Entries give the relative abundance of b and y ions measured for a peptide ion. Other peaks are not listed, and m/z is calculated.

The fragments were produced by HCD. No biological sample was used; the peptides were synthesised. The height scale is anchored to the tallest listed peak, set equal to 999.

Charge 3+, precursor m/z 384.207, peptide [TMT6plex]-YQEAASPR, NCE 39
m/z 175.12 I 999 annotation y1
m/z 272.17 I 420 annotation y2
m/z 359.20 I 350 annotation y3
m/z 393.23 I 40 annotation b1
m/z 430.24 I 699 annotation y4
m/z 501.28 I 509 annotation y5
m/z 521.29 I 480 annotation b2
m/z 630.32 I 260 annotation y6

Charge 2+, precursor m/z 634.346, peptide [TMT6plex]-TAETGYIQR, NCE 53
m/z 175.12 I 999 annotation y1
m/z 303.18 I 160 annotation y2
m/z 331.22 I 539 annotation b1
m/z 402.26 I 519 annotation b2
m/z 416.26 I 70 annotation y3
m/z 531.30 I 699 annotation b3
m/z 632.35 I 470 annotation b4
m/z 636.35 I 60 annotation y5
m/z 689.37 I 709 annotation b5
m/z 737.39 I 120 annotation y6
m/z 852.43 I 70 annotation b6
m/z 937.47 I 30 annotation y8

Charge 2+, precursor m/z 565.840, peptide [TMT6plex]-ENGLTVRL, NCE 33
m/z 132.10 I 60 annotation y1
m/z 288.20 I 70 annotation y2
m/z 359.21 I 310 annotation b1
m/z 387.27 I 70 annotation y3
m/z 473.26 I 90 annotation b2
m/z 488.32 I 30 annotation y4
m/z 500.29 I 999 annotation b7++
m/z 530.28 I 170 annotation b3
m/z 643.36 I 490 annotation b4
m/z 658.42 I 150 annotation y6
m/z 744.41 I 549 annotation b5
m/z 772.47 I 330 annotation y7
m/z 843.48 I 330 annotation b6

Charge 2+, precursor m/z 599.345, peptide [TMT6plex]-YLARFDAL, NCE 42
m/z 132.10 I 190 annotation y1
m/z 203.14 I 130 annotation y2
m/z 318.17 I 30 annotation y3
m/z 367.23 I 380 annotation b4++
m/z 393.23 I 450 annotation b1
m/z 440.77 I 50 annotation b5++
m/z 498.28 I 999 annotation b6++
m/z 506.32 I 669 annotation b2
m/z 533.80 I 40 annotation b7++
m/z 577.35 I 450 annotation b3
m/z 621.34 I 70 annotation y5
m/z 692.37 I 140 annotation y6
m/z 805.46 I 140 annotation y7

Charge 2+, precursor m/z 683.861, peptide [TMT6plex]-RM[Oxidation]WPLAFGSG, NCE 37
m/z 163.07 I 708 annotation y2
m/z 220.09 I 345 annotation y3
m/z 367.16 I 236 annotation y4
m/z 386.27 I 327 annotation b1
m/z 465.27 I 726 annotation b5++
m/z 500.78 I 999 annotation b6++
m/z 533.31 I 91 annotation b2
m/z 574.32 I 436 annotation b7++
m/z 602.83 I 327 annotation b8++
m/z 646.34 I 127 annotation b9++
m/z 648.34 I 381 annotation y7
m/z 719.39 I 127 annotation b3
m/z 834.41 I 127 annotation y8
m/z 929.52 I 109 annotation b5
m/z 1000.56 I 327 annotation b6
m/z 1147.63 I 490 annotation b7

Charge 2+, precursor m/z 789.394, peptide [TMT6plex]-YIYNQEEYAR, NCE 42
m/z 175.12 I 829 annotation y1
m/z 246.16 I 100 annotation y2
m/z 393.23 I 999 annotation b1
m/z 409.22 I 370 annotation y3
m/z 506.32 I 779 annotation b2
m/z 538.26 I 280 annotation y4
m/z 667.30 I 70 annotation y5
m/z 669.38 I 509 annotation b3
m/z 783.42 I 380 annotation b4
m/z 795.36 I 60 annotation y6
m/z 909.41 I 80 annotation y7
m/z 911.48 I 180 annotation b5
m/z 1040.53 I 110 annotation b6
m/z 1072.47 I 200 annotation y8
m/z 1169.57 I 60 annotation b7
m/z 1185.55 I 200 annotation y9

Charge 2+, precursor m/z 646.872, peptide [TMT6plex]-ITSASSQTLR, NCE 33
m/z 175.12 I 772 annotation y1
m/z 288.20 I 34 annotation y2
m/z 343.25 I 522 annotation b1
m/z 444.30 I 227 annotation b2
m/z 531.33 I 91 annotation b3
m/z 602.37 I 216 annotation b4
m/z 689.40 I 182 annotation b5
m/z 691.37 I 57 annotation y6
m/z 762.41 I 170 annotation y7
m/z 776.44 I 227 annotation b6
m/z 849.44 I 261 annotation y8
m/z 904.49 I 295 annotation b7
m/z 950.49 I 999 annotation y9
m/z 1005.54 I 261 annotation b8
m/z 1118.63 I 216 annotation b9